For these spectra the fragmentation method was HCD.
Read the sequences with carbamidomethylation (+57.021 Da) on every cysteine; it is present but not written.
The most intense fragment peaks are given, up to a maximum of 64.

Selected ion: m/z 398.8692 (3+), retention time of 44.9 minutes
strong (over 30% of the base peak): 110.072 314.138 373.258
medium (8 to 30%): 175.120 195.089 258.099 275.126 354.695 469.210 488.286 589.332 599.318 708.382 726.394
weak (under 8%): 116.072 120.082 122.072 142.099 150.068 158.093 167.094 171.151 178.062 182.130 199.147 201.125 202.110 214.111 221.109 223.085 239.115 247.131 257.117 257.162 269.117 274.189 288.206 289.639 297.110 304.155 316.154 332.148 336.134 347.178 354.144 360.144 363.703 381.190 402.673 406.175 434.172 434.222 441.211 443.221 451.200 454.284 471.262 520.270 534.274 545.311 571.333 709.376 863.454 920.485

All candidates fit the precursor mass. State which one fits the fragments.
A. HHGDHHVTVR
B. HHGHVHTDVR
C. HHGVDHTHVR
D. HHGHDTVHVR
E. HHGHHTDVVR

Answer E: HHGHHTDVVR. b and y ions matched in the spectrum: 6 for A, 9 for B, 6 for C, 9 for D and 11 for E.

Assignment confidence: high, 99%
Marked peaks:
| m/z | ion |
|---|---|
| 175.12 | y1 |
| 274.19 | y2 |
| 373.26 | y3 |
| 488.29 | y4 |
| 589.33 | y5 |
| 726.39 | y6 |
| 363.70 | y6 2+ |
| 863.45 | y7 |
| 275.13 | b2 |
| 332.15 | b3 |
| 469.21 | b4 |
| 158.09 | y1-NH3 |
| 257.16 | y2-NH3 |
| 471.26 | y4-NH3 |
| 708.38 | y6-H2O |
| 354.70 | y6-H2O 2+ |
| 520.27 | y9-H2O 2+ |
| 257.12 | b2-H2O |
| 314.14 | b3-H2O |
| 451.20 | b4-H2O |
| 402.67 | b7-H2O 2+ |
| 247.13 | a2 |
| 304.16 | a3 |
| 441.21 | a4 |
| 167.09 | internal HG-CO |
| 171.15 | internal VV-CO |
| 195.09 | internal HG |
| 199.15 | internal VV |
| 239.12 | internal HT |
| 316.15 | internal TDV |
| 336.13 | internal HTD-H2O |
| 354.14 | internal HTD |
| 110.07 | imm H |